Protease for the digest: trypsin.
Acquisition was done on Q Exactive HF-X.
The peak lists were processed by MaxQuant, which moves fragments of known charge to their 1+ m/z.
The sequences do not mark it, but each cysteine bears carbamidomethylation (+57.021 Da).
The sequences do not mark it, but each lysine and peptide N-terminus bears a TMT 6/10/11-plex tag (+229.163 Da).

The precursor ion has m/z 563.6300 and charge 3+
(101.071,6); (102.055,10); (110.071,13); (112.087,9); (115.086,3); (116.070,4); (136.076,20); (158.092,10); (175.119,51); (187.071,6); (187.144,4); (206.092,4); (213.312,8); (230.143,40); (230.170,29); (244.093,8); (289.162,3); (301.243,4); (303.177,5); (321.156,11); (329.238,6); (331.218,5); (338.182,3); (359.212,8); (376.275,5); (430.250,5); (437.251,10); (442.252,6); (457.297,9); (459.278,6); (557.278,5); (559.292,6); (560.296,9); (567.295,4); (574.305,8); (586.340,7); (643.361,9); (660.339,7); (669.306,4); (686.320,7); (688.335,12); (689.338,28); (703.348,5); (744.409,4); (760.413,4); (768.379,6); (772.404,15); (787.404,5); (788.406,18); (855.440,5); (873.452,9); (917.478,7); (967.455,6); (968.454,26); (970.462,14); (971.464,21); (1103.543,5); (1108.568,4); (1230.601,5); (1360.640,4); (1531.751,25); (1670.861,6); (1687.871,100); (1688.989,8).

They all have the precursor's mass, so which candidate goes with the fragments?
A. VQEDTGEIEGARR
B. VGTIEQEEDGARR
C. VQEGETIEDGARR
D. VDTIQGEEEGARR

Option C.

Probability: 99%
Assigned peaks:
imm Q 101.071
imm E 102.055
imm R-NH3 112.087
y1-NH3+ 158.092
y1+ 175.119
y4++ 230.143
intact tag 230.170
DGA internal 244.093
a1+ 301.243
b1+ 329.238
y2+ 331.218
y4-NH3+ 442.252
b2+ 457.297
y4+ 459.278
y5-NH3+ 557.278
y5+ 574.305
b3+ 586.340
b4+ 643.361
y6-NH3+ 686.320
y6+ 703.348
a5+ 744.409
b5+ 772.404
b6-H2O+ 855.440
b6+ 873.452
y8+ 917.478
y10+ 1103.543
b9+ 1230.601
y12+ 1360.640